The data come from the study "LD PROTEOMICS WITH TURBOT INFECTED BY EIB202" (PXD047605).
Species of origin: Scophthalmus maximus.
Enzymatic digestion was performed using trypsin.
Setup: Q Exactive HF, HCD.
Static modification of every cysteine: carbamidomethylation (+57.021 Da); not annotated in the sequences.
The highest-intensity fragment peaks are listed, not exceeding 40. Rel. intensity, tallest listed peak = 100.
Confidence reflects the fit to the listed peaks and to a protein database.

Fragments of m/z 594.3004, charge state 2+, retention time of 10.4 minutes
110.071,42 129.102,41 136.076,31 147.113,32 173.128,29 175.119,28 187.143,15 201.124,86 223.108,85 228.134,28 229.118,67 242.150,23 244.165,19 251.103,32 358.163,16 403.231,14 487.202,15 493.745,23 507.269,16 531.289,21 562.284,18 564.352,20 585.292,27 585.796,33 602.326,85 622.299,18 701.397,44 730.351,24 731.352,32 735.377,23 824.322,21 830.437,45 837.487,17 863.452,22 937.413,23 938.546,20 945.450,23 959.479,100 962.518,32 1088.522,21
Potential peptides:
#1 VEEEVAQVER (very strong)
PTMs: none
Mass error: +2.7 ppm
Share of listed intensity explained: 48%
Cleavages seen: 8 of 9
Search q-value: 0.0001
Protein: Nuclear pore complex protein Nup98-Nup96 (nup98, A0A2U9B6T9)
Species: Scophthalmus maximus
Observed mass: 1186.586 Da
Marked peaks: 175.119: y1; 201.124: a2; 228.134: internal-QV; 229.118: b2; 358.163: b3; 403.231: y3; 487.202: b4; 531.289: y4; 585.292: precursor-H2O 2+; 585.796: precursor-H2O 2+ isotope; 602.326: y5; 701.397: y6; 830.437: y7; 959.479: y8; 1088.522: y9